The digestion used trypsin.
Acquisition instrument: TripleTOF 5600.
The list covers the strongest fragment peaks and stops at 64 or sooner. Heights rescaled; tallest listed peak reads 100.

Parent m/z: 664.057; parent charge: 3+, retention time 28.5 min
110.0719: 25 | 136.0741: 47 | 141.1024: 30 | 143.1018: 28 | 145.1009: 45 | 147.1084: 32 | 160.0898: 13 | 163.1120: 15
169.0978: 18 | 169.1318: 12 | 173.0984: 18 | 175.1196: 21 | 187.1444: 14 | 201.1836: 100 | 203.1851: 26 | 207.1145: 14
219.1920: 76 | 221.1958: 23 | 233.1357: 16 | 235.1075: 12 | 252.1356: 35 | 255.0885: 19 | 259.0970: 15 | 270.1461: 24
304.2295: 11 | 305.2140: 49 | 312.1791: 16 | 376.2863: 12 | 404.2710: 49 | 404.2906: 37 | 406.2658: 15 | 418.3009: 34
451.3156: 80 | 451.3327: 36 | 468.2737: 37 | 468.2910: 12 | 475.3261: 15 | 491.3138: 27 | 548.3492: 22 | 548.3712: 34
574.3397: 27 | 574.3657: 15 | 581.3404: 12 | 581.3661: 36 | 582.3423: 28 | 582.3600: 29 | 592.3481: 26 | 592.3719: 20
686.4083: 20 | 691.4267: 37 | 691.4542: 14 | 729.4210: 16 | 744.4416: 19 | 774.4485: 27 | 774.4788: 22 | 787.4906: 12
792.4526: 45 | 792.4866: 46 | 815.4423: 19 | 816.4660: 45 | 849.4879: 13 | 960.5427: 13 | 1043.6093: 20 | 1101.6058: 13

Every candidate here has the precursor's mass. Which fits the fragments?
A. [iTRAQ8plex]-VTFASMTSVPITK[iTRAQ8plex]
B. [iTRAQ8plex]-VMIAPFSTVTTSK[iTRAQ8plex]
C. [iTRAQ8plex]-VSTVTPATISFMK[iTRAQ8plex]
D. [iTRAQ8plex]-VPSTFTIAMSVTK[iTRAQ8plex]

C
b and y ion matches: 1 for A, 1 for B, 8 for C and 1 for D.

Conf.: high, 99%
Ions assigned: internal TPA-H2O at 252.1356 | internal TPA at 270.1461 | whole tag at 305.2140 | a1 at 376.2863 | y1 at 451.3156 | b2 at 491.3138 | b3-H2O at 574.3397 | y2 at 582.3600 | b3 at 592.3719 | b4 at 691.4267 | y3 at 729.4210 | b5-H2O at 774.4788 | b5 at 792.4866 | y4 at 816.4660 | b8-H2O at 1043.6093